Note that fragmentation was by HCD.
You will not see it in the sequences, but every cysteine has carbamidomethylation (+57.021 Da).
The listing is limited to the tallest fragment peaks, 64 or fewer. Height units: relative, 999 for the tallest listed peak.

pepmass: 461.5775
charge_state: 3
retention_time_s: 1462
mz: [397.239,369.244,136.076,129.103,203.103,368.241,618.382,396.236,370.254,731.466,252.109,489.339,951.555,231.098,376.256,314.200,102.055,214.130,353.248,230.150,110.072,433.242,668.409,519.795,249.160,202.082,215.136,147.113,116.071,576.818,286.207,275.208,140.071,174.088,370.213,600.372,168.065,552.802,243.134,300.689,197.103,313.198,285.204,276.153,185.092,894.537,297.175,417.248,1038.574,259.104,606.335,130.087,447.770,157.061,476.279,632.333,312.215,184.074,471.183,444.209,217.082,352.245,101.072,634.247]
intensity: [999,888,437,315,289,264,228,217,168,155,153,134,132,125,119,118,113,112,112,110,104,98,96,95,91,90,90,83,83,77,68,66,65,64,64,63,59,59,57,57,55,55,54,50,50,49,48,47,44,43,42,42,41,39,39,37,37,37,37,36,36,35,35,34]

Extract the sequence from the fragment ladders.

The precursor ion at m/z 461.5775 carries charge 3+, so its neutral mass is 1381.711 Da.

The y-ion series, read from the C-terminus, with a start of 19.018 (water plus a proton):
y1 147.113: +128.095 = K
y2 275.208: +128.095 = K
y3 376.256: +101.048 = T
y4 489.339: +113.083 = L/I
y5 618.382: +129.043 = E
y6 731.466: +113.084 = L/I
y7 894.537: +163.071 = Y
y8 951.555: +57.018 = G
y9 1038.574: +87.019 = S
Taking the last y ion from MH+ leaves 344.14 = an unresolved gap

Partial sequence: [344.14]SGYLELTKK. Read L as L or I.

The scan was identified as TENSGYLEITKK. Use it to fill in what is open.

Gap 344.14 -> TEN (344.133)
The peptide's calculated mass is 1381.709 Da.

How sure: confident, 99%
Matched peaks:
136.076 → Imm-Y
129.103 → y1-H2O
203.103 → a2
618.382 → y5
731.466 → y6
489.339 → y4
951.555 → y8
231.098 → b2
376.256 → y3
102.055 → Imm-E
519.795 → y9 2+
147.113 → y1
576.818 → y10 2+
275.208 → y2
600.372 → y5-H2O
300.689 → y5-H2O 2+
894.537 → y7
1038.574 → y9
259.104 → NSG internal
130.087 → y1-NH3
447.770 → y7 2+
476.279 → y8 2+
632.333 → y11-H2O 2+
471.183 → b5-H2O
634.247 → b6-H2O